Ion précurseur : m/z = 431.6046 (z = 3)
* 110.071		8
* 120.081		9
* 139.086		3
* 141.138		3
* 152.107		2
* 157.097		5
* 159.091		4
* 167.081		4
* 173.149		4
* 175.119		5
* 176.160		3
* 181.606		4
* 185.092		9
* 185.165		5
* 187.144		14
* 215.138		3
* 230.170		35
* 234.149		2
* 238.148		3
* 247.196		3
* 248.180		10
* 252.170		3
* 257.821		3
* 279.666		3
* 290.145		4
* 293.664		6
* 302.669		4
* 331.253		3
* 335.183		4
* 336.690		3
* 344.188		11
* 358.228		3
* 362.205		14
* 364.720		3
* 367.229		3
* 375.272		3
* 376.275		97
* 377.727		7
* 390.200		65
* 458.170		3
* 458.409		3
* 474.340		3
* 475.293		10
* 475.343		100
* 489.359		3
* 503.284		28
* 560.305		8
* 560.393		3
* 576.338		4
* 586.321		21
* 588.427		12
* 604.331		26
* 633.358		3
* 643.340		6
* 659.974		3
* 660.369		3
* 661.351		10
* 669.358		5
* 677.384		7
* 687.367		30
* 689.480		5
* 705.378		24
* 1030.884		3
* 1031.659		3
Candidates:
* (tmt)-C(cam)LTTIVK(tmt): 99%
Modified residues: a TMT 6/10/11-plex tag on the N-terminus, carbamidomethylation on C1 and a TMT 6/10/11-plex tag on K7; Theoretical neutral mass: 1291.7939 Da; Precursor mass error: -1.5 ppm; Intensity explained: 71%; Bond coverage: 6 of 6; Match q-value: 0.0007; Protein: Annexin A1 (Anxa1, P10107); Protein positions: 263-269; Organism: Mus musculus; Neutral mass: 1291.792 Da; Order not fixed by the main ion series: none
Annotated peaks:
187.14	int(LT-28)
215.14	int(LT)
230.17	whole tag
362.21	a1
376.28	y1
390.20	b1
475.29	a2
475.34	y2
503.28	b2
576.34	a3
586.32	b3-18
588.43	y3
604.33	b3
677.38	a4
687.37	b4-18
689.48	y4
705.38	b4

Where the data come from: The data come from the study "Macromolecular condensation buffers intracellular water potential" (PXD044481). Sample source (organism): Mus musculus. The sample: material: primary lung fibroblasts; tmt channels: control, hypoosmotic, hyperosmotic, low temperature, high temperature (duplicates) mixed in one run. Protease: trypsin. Instrument: Q Exactive, HCD.